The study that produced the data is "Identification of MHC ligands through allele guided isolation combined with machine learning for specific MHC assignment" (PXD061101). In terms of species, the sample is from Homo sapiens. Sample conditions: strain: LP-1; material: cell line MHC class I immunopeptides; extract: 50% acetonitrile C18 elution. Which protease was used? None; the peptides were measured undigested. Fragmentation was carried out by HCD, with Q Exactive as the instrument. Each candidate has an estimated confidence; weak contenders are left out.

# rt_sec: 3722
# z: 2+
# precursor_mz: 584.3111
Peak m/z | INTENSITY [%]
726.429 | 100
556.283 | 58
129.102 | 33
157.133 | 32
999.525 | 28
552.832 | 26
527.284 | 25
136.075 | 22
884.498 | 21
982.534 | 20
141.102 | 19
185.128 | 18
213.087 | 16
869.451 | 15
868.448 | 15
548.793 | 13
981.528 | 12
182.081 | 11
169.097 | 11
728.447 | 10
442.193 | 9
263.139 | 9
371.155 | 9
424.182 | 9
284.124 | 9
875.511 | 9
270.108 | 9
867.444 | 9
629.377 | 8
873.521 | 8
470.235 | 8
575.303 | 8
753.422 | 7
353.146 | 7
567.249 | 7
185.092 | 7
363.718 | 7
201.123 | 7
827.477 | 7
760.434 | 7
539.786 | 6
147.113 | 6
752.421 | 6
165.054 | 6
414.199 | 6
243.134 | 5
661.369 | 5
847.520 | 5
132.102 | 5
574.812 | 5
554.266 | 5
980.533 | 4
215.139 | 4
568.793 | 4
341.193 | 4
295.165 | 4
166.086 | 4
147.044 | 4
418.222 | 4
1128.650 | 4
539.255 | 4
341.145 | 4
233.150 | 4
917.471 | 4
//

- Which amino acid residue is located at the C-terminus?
  The residue is phenylalanine (F).

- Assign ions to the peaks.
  [(166.09, "y1"), (263.14, "y2"), (629.38, "y5"), (726.43, "y6"), (363.72, "y6^2+"), (827.48, "y7"), (884.50, "y8"), (999.53, "y9"), (548.79, "y10^2+"), (169.10, "b2"), (284.12, "b3"), (341.15, "b4"), (442.19, "b5"), (539.79, "y10-H2O^2+"), (424.18, "b5-H2O"), (141.10, "a2"), (414.20, "a5"), (575.30, "precursor-H2O^2+"), (270.11, "int. PDG"), (371.16, "int. PDGT")]

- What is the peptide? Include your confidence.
  APDGTPPRLPF
Certainty: confident, 99%